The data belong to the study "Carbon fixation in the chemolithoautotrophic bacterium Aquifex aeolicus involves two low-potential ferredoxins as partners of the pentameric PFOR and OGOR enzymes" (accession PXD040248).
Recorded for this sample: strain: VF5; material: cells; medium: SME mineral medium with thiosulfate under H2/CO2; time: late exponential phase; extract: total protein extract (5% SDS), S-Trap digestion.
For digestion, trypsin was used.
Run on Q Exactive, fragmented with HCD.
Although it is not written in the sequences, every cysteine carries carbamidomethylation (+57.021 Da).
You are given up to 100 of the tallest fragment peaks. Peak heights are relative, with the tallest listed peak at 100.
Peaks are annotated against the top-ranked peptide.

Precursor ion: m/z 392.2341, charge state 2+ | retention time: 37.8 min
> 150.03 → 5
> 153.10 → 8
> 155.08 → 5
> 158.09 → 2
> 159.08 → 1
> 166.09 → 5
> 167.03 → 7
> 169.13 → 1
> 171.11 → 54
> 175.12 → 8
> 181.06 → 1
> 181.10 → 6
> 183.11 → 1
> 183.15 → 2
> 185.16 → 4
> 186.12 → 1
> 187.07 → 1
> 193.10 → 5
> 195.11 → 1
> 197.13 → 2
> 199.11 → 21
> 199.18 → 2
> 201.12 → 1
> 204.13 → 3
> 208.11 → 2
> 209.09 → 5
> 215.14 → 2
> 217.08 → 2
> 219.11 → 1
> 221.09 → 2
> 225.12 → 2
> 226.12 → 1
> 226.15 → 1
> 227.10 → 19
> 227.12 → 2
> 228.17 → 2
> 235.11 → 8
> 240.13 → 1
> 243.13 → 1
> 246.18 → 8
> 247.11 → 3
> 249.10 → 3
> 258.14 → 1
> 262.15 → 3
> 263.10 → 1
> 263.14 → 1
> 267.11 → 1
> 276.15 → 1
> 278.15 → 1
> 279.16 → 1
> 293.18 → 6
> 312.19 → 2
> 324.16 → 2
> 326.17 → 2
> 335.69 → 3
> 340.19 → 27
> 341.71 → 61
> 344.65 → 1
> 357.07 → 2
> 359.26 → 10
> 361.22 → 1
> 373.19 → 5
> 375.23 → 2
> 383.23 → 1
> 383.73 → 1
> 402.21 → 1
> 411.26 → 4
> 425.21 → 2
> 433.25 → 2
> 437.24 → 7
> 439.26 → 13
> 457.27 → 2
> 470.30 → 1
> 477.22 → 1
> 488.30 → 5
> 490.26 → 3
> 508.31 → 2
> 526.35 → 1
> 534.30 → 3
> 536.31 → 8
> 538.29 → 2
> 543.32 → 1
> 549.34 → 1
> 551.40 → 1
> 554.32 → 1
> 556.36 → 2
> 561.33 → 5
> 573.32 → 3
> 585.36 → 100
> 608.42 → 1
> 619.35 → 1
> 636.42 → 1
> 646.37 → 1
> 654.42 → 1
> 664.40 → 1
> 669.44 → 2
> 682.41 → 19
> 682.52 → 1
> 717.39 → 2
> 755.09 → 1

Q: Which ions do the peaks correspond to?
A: a2 171.11, b2-H2O 181.10, int PP 195.11, b2 199.11, int PE-H2O 209.09, int EI-CO 215.14, int EI-H2O 225.12, int PE 227.10, y2-H2O 228.17, int EI 243.13, y2 246.18, b3-H2O 278.15, y5++ 293.18, int PPE 324.16, int PEI 340.19, y6++ 341.71, y3 359.26, prec-H2O++ 383.23, int PPEI 437.24, int PEIV 439.26, y4-H2O 470.30, y4 488.30, int PPEIV 536.31, b5 538.29, y5 585.36, b6-H2O 619.35, y6-H2O 664.40, y6 682.41

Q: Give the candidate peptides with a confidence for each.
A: TPPEIVK
Match confidence: 98%

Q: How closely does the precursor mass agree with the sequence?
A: The deviation from the calculated m/z of 392.2342 is -0.2 ppm.

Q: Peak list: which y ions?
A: y2, y3, y4, y5 and y6.

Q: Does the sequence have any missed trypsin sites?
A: None were missed.

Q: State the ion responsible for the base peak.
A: The peak at m/z 585.36 is the ion y5, which here means the last 5 residues (PEIVK), charge 1+.